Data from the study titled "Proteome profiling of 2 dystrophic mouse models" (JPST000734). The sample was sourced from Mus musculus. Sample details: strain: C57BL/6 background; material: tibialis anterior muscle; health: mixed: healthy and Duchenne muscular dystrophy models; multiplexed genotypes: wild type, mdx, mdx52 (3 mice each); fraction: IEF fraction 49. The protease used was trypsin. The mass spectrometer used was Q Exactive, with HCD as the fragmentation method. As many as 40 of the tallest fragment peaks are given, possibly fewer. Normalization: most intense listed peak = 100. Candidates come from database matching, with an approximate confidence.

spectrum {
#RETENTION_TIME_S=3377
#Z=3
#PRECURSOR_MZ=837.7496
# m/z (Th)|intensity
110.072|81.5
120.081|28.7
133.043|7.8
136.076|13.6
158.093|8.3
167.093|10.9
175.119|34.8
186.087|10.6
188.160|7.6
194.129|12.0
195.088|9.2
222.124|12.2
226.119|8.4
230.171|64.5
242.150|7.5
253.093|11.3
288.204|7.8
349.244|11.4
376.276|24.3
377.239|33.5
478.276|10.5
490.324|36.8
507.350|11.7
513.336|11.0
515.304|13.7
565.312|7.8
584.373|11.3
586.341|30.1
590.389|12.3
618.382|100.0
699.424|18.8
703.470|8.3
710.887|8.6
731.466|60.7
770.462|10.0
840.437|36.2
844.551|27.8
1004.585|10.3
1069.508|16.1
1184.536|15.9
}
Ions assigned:
110.072 imm(H)
120.081 imm(F)
133.043 imm(C(cam))
136.076 imm(Y)
158.093 y(1)-NH3
167.093 internal-GH-CO
175.119 y(1)
195.088 internal-GH
230.171 tag ion
242.150 internal-LQ
253.093 internal-HN[+0.9840]
288.204 y(2)
349.244 a(1)
377.239 b(1)
490.324 b(2)
565.312 y(4)
590.389 a(3)
618.382 b(3)
703.470 a(4)
731.466 b(4)
840.437 y(6)
844.551 b(5)
1004.585 b(6)
1069.508 y(8)
1184.536 y(9)
Interpretation: [+229.1629]-FLQLLC[+57.0215]EGHN[+0.9840]NDFQNYLR (98%)
Chemical formula: C109[13C]4H168N29[15N]O33S
Theoretical neutral mass: 2510.2215 Da
Explained intensity: 77%
Cleavages seen: 12 of 17
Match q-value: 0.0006
From protein: Ryanodine receptor 1 (Ryr1, E9PZQ0)
Position in protein: 3890-3907
Organism: Mus musculus
Stretches of unproven order: E7-H9, N11-D12, F13-Q14, N15-Y16